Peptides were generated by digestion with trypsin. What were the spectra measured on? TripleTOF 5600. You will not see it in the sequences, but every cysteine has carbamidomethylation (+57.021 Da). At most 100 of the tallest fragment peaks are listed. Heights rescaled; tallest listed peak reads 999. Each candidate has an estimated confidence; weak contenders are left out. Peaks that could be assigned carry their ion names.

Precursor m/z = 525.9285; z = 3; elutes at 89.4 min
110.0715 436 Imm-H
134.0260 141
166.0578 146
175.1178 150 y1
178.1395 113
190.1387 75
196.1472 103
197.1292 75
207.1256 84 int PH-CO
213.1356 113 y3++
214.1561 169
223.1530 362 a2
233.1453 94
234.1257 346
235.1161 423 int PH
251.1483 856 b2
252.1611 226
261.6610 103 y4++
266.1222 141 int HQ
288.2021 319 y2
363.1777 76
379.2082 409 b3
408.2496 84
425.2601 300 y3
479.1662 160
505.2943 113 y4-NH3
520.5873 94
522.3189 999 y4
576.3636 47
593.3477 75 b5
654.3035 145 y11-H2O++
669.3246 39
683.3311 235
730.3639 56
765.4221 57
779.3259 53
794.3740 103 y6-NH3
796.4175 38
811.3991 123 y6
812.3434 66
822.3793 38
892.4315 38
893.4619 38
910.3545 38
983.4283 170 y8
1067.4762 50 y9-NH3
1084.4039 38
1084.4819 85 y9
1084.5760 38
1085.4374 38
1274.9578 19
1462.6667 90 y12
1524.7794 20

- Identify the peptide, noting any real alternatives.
  LHQITGDQ[+0.9840]CPHLR, very strong, 98%